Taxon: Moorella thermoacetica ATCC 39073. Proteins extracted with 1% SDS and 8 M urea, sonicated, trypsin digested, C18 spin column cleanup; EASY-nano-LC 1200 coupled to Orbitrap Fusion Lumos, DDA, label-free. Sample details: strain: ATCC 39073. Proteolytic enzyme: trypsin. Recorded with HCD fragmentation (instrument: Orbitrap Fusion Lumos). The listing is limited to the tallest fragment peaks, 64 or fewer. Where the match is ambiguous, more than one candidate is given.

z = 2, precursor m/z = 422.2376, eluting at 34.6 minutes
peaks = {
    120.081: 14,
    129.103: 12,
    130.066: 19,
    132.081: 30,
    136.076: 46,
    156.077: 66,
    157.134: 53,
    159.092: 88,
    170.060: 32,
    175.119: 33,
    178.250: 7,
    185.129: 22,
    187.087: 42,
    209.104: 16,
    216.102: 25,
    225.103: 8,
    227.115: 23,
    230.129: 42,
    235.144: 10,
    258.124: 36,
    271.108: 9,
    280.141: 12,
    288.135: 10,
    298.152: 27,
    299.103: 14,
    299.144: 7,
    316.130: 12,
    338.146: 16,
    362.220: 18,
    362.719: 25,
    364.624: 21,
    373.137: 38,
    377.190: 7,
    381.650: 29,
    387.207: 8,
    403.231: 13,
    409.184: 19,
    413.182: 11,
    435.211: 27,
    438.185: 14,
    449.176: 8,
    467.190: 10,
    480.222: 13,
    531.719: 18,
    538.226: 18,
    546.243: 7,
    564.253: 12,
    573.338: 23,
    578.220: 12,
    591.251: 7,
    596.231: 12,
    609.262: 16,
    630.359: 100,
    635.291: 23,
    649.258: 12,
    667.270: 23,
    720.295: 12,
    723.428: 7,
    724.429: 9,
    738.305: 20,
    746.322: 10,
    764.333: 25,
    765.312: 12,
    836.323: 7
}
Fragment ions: {"175.119": "y1", "403.231": "y3", "573.338": "y5", "630.359": "y6"}
Matches: {"GGVGGLIDR": 0.90}
Mods: none
Precursor mass error: -0.4 ppm
Share of listed intensity explained: 12%
Cleavages seen: 4 of 8
Precursor neutral mass: 842.461 Da